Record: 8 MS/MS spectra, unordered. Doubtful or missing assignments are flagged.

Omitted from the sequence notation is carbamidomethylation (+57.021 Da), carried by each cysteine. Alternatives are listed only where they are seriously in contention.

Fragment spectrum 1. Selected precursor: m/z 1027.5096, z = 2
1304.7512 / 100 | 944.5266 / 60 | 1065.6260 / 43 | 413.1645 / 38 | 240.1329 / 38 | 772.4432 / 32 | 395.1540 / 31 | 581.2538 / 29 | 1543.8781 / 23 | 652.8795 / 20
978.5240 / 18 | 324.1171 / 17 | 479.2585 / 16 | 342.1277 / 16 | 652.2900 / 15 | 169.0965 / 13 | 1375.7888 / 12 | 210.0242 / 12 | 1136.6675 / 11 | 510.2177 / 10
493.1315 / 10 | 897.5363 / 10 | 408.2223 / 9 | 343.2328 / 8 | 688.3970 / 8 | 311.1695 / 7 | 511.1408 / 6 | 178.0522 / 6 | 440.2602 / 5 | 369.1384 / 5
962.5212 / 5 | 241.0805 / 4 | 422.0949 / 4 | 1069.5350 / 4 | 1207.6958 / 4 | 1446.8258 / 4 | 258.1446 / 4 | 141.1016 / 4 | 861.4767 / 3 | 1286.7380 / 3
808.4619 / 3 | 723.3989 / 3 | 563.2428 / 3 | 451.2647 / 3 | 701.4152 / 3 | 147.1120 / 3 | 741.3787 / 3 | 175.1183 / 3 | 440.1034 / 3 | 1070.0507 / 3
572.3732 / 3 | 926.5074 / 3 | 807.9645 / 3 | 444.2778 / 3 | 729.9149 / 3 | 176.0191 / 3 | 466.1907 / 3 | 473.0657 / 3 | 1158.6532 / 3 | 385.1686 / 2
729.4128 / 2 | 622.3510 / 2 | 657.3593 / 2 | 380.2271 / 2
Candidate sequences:
  [Acetyl]-S[Phospho]ETAPAAPAAPAPVEKTPVK [98%]
Matched intensity: 74%
Fragment ions:
int AP-CO	141.1016
y1+	147.1120
int AP	169.0965
int APA	240.1329
b2-H3PO4+	241.0805
int EK	258.1446
int APAA	311.1695
b3-H3PO4+	342.1277
y3+	343.2328
int PAAPA	408.2223
b4-H3PO4+	413.1645
b3-H2O+	422.0949
b3+	440.1034
y4+	444.2778
int PAAPAA	479.2585
b4-H2O+	493.1315
b5-H3PO4+	510.2177
b4+	511.1408
y5+	572.3732
b6-H3PO4+	581.2538
int PAPVEK	622.3510
b7-H3PO4+	652.2900
y13++	652.8795
y14++	688.3970
y6+	701.4152
y16++	772.4432
y17++	807.9645
y17++ 13C	808.4619
y8+	897.5363
p-H3PO4++	978.5240
y10+	1065.6260
y11+	1136.6675
y12+	1207.6958
y13-H2O+	1286.7380
y13+	1304.7512
y14+	1375.7888
y15+	1446.8258
y16+	1543.8781

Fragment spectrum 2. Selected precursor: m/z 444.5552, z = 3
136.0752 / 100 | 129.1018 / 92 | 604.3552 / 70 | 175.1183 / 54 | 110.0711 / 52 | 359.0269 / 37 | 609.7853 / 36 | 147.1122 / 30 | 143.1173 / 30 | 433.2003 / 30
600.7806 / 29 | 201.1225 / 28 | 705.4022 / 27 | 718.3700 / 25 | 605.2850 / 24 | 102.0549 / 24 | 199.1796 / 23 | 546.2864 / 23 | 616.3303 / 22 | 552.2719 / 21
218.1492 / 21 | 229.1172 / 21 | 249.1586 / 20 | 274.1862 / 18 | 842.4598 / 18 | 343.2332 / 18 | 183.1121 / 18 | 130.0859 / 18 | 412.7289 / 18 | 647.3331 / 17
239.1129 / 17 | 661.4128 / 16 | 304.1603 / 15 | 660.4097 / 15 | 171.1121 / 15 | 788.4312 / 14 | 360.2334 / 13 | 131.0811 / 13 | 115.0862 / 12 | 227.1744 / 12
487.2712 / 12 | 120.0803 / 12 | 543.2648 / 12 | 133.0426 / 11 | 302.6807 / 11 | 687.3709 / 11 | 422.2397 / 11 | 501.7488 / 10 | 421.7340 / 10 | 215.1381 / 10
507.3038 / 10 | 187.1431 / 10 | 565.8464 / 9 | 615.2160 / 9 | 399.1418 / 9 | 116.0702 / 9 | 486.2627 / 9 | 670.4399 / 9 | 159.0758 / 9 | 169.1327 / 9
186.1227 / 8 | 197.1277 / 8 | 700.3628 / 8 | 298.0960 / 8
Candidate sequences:
  LDTCHTPFGKR [99%]
Matched intensity: 36%
Fragment ions:
imm H	110.0711
imm F	120.0803
imm C(cam)	133.0426
y1+	175.1183
a2+	201.1225
b2+	229.1172
y5++	302.6807
y3+	360.2334
int TCH	399.1418
y7-H2O++	412.7289
y7++	421.7340
y7++ 13C	422.2397
y8++	501.7488
y4+	507.3038
y9-H2O++	543.2648
y9++	552.2719
y10-H2O++	600.7806
y5+	604.3552
y10++	609.7853
y6+	705.4022
y7+	842.4598

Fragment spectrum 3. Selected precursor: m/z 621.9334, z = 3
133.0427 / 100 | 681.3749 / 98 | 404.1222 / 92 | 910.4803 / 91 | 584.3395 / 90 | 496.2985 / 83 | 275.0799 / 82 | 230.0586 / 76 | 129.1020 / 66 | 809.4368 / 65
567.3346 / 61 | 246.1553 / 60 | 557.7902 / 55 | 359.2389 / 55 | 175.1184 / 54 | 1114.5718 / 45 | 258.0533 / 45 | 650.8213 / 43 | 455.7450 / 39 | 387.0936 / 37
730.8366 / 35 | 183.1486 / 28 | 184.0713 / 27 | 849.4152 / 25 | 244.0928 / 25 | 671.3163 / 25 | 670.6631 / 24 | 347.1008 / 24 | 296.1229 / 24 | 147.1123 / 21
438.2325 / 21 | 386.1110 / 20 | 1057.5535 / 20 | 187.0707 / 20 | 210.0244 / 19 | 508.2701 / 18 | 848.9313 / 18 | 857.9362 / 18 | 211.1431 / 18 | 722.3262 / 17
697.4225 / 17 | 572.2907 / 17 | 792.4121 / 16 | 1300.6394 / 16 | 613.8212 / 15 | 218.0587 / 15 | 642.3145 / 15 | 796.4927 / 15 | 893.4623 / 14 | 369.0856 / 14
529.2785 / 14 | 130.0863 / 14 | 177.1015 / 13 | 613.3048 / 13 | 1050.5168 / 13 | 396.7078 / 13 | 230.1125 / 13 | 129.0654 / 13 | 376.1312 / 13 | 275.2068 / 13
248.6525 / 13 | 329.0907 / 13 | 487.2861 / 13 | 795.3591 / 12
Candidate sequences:
  CNECGEGFTQNAHLAR [99%]
Matched intensity: 68%
Fragment ions:
a1+	133.0427
y1+	175.1184
int GE	187.0707
int CG	218.0587
int TQ	230.1125
int NE	244.0928
y2+	246.1553
y4++	248.6525
b2-NH3+	258.0533
b2+	275.0799
int ECG-H2O	329.0907
int ECG	347.1008
y3+	359.2389
a3+	376.1312
b3-H2O+	386.1110
b3-NH3+	387.0936
y7-NH3++	396.7078
b3+	404.1222
y8++	455.7450
y4+	496.2985
y9++	529.2785
y10++	557.7902
y5+	567.3346
y11-H2O++	613.3048
y12-NH3++	642.3145
y12++	650.8213
y6+	681.3749
y13-NH3++	722.3262
y13++	730.8366
y7-NH3+	792.4121
y14++	795.3591
y7+	809.4368
y8-NH3+	893.4623
y8+	910.4803
y9+	1057.5535
y10+	1114.5718
y12+	1300.6394

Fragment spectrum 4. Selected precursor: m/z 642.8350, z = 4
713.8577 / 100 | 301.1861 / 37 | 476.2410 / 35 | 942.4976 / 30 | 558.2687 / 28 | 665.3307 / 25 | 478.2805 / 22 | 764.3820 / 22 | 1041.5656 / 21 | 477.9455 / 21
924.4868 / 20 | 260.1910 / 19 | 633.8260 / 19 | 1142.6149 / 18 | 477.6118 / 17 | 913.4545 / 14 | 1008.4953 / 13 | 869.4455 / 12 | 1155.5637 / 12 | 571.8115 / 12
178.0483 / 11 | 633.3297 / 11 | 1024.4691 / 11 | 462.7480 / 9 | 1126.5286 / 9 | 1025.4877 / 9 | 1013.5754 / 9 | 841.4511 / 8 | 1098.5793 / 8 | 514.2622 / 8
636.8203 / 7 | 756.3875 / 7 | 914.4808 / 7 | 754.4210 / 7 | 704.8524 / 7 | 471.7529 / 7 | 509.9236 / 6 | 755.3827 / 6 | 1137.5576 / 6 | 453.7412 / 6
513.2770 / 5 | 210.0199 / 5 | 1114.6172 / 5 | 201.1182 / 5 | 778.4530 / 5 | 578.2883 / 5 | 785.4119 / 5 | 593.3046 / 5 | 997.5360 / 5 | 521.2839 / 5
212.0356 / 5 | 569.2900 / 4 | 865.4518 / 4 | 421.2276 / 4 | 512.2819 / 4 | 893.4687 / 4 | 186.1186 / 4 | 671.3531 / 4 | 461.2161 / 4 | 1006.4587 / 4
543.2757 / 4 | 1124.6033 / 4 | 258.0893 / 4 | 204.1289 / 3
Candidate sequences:
  SSQVRPVSTVTPGSSGKGANLPCPGK [99%]
Matched intensity: 62%
Fragment ions:
int PC	258.0893
y3+	301.1861
b8++	421.2276
y4+	461.2161
b9-H2O++	462.7480
b9++	471.7529
y15+++	476.2410
y16+++	509.9236
b10-H2O++	512.2819
int PGSSGK	514.2622
b10++	521.2839
y5+	558.2687
b11++	571.8115
y12++	593.3046
b20+++	633.3297
y13++	636.8203
y14++	665.3307
y6+	671.3531
y15-H2O++	704.8524
y15++	713.8577
b7+	754.4210
b16-H2O++	755.3827
b8+	841.4511
y9+	913.4545
b9-H2O+	924.4868
b9+	942.4976
a10+	1013.5754
b10+	1041.5656
y11+	1098.5793
a11+	1114.6172
b11-H2O+	1124.6033
b11+	1142.6149

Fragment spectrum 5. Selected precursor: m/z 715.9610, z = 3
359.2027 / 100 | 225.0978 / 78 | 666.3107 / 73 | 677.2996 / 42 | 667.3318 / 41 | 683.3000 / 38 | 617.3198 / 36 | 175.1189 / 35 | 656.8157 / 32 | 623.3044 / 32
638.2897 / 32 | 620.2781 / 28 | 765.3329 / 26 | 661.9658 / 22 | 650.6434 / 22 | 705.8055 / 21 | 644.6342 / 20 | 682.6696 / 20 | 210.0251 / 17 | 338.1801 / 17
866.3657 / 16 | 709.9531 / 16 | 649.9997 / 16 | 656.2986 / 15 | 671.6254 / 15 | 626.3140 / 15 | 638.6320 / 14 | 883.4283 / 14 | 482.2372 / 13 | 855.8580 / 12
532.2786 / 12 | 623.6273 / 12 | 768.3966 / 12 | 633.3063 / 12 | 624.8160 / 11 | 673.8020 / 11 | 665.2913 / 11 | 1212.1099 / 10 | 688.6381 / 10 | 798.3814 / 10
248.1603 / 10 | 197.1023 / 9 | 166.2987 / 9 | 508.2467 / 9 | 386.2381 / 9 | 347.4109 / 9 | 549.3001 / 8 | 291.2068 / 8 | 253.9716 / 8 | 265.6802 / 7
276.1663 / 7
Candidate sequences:
  HSLSGSS[Phospho]PGM[Oxidation]KDTPQT[Phospho]PSR [70%]
  HSLSGS[Phospho]SPGM[Oxidation]KDTPQT[Phospho]PSR [20%]
  HSLS[Phospho]GSSPGM[Oxidation]KDTPQT[Phospho]PSR [5%]
Fragment ions for the first candidate:
y1+	175.1189
a2+	197.1023
b2+	225.0978
b3+	338.1801
y3+	359.2027
b5+	482.2372
b7-H3PO4+	638.2897
y12-H3PO4++	656.8157
y12-CH4SO++	673.8020
p-H3PO4+++	683.3000
y12++	705.8055
p-H2O+++	709.9531
y6+	765.3329
y7-H3PO4+	768.3966
y16-H3PO4++	855.8580
y7+	866.3657
y8-H3PO4+	883.4283

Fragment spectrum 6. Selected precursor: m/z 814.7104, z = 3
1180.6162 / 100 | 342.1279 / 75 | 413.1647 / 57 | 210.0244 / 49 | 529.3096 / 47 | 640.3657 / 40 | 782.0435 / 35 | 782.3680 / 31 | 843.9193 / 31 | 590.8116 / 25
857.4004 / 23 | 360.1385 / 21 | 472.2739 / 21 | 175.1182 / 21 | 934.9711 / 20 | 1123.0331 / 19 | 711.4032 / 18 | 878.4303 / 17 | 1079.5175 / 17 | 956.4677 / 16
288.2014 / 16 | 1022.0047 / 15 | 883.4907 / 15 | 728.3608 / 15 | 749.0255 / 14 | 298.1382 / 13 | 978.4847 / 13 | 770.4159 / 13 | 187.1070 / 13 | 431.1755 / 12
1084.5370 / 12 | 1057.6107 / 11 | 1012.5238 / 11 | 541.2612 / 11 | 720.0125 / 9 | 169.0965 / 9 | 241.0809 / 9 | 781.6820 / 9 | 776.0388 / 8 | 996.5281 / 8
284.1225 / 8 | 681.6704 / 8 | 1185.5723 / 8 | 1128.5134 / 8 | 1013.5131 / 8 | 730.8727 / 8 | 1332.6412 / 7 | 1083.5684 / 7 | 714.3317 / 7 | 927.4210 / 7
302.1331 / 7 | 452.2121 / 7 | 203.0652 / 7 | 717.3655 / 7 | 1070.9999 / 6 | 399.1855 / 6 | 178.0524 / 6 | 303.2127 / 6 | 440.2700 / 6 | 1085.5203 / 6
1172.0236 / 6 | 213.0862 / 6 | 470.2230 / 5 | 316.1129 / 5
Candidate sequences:
  VSDSSLS[Phospho]PEKFTQVECQHKR [99%]
Matched intensity: 38%
Fragment ions:
b2-H2O+	169.0965
y1+	175.1182
b2+	187.1070
b3-H2O+	284.1225
b3+	302.1331
y2+	303.2127
y3+	440.2700
y7-NH3++	470.2230
y17+++	714.3317
y5+	728.3608
y11++	730.8727
y19+++	781.6820
p-H3PO4+++	782.0435
p-H3PO4+++ 13C	782.3680
y13++	843.9193
y6+	857.4004
y14-H3PO4++	878.4303
y14++	927.4210
y15-H3PO4++	934.9711
y7+	956.4677
y16-H3PO4++	978.4847
y17-H3PO4++	1022.0047
y17++	1070.9999
y18-H3PO4++	1079.5175
y8+	1084.5370
b19-H3PO4++	1085.5203
y19-H3PO4++	1123.0331
y18++	1128.5134
y19++	1172.0236
y9+	1185.5723
y10+	1332.6412

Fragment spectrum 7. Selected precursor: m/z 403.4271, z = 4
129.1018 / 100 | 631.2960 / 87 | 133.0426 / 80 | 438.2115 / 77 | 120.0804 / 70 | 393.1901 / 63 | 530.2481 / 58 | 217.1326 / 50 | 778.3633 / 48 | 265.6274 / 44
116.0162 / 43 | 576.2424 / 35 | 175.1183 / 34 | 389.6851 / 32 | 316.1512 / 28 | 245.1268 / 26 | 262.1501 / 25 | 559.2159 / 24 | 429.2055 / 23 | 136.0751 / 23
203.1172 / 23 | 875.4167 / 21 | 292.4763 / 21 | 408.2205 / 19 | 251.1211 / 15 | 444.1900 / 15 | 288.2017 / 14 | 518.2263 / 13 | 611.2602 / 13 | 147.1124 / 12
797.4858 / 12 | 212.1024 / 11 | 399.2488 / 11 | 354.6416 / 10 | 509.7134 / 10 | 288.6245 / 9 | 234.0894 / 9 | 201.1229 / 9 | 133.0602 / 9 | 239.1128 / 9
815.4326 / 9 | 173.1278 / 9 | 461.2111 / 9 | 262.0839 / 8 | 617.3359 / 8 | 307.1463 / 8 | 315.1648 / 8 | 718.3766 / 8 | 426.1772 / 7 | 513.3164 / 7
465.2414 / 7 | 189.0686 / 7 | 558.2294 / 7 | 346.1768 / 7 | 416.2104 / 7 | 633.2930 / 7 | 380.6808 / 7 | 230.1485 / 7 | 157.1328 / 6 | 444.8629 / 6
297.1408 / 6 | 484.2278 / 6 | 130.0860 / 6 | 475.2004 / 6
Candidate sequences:
  CTKADCPFTHMSR [99%]
Matched intensity: 67%
Fragment ions:
imm F	120.0804
a1+	133.0426
y1+	175.1183
int TK	230.1485
a2+	234.0894
int TH	239.1128
y2-NH3+	245.1268
b2+	262.0839
y2+	262.1501
y4++	265.6274
b5++	288.6245
y7+++	292.4763
y5-H2O++	307.1463
int KAD	315.1648
y5++	316.1512
int PFT	346.1768
y6-H2O++	380.6808
y6++	389.6851
y3+	393.1901
int TKAD	416.2104
y7-H2O++	429.2055
y7++	438.2115
b4-NH3+	444.1900
b4+	461.2111
int KADC	475.2004
y8-NH3++	509.7134
y8++	518.2263
y4+	530.2481
b5-H2O+	558.2294
b5-NH3+	559.2159
b5+	576.2424
y10++	611.2602
y5+	631.2960
y6+	778.3633
y7+	875.4167

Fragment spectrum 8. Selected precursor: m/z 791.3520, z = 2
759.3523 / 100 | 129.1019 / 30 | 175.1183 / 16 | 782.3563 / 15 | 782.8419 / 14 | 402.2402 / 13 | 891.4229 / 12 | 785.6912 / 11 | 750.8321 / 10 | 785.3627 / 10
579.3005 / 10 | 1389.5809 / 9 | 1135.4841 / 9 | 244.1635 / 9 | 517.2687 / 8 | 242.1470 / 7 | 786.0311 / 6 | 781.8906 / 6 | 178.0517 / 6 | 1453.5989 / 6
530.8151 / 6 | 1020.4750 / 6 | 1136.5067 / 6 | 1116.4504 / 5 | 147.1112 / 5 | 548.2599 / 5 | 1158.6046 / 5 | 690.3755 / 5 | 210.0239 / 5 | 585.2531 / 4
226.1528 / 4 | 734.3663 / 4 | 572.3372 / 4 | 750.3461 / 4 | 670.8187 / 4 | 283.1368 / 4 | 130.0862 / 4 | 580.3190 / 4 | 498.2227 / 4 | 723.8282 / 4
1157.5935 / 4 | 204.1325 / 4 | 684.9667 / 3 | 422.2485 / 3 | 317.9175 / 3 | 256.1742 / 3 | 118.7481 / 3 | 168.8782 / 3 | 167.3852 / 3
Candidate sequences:
  KGNM[Oxidation]DETCIDQVR [99%]
Matched intensity: 53%
Fragment ions:
y1+	175.1183
y2-H2O+	256.1742
b3-NH3+	283.1368
y3+	402.2402
b5-CH4SO+	498.2227
y4+	517.2687
p-CH4SO++	759.3523
p-H2O++	782.3563
p-NH3++	782.8419
y7+	891.4229
y8+	1020.4750
b10-CH4SO+	1116.4504
y9+	1135.4841
b12-H2O+	1389.5809
y12+	1453.5989

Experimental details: Organism(s): Mus musculus. The study asks how the transcription factor E2F6, a PRC1.6 subunit, targets DNA methylation silencing to germline genes in early mouse embryonic development. For the proteomics part, anti-HA immunoprecipitations from nuclear extracts of mouse embryonic stem cells stably expressing 3xHA-E2F6 were compared with immunoprecipitations from untransfected control cells to identify E2F6 interaction partners. Instrument | Q Exactive Plus.